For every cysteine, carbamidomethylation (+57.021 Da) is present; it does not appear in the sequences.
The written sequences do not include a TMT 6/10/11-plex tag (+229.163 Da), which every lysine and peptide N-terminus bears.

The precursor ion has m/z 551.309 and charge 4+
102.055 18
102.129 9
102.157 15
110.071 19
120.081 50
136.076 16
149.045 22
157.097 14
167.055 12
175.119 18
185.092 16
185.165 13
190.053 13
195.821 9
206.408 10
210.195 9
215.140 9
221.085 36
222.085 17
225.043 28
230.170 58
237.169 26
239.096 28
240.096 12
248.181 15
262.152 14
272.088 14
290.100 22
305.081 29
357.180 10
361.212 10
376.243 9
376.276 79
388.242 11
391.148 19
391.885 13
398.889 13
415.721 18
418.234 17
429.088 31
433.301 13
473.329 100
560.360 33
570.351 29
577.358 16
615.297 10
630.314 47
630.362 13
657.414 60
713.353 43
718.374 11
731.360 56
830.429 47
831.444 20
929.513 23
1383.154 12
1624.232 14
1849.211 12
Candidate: MGPDTVVITSSDLPSPK (99%)
Monoisotopic mass: 2201.2019 Da
Cleavages seen: 9 of 16
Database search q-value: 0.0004
Observed mass: 2201.207 Da
Stretches of unproven order: P3-D4, V7-L13
What each peak is: 473.329 y2; 376.276 y1; 657.414 y4; 230.170 intact tag; 731.360 b5; 630.314 b4; 830.429 b6; 713.353 b5-H2O; 560.360 y3; 237.169 y2(2+); 290.100 int(SSD); 391.148 int(TSSD); 418.234 b2; 272.088 int(SSD-H2O); 361.212 b1

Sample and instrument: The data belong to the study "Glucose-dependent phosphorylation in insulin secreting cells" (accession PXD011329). Source species: Rattus norvegicus. Experimental condition: strain: INS-1E; material: cell lysate; medium: Krebs-Ringer bicarbonate HEPES buffer; multiplexed conditions: high glucose 16.7 mM and low glucose 2.5 mM at 5, 30 and 60 min. Proteins were cut into peptides with trypsin. Mass spectrometer used: LTQ Orbitrap Elite.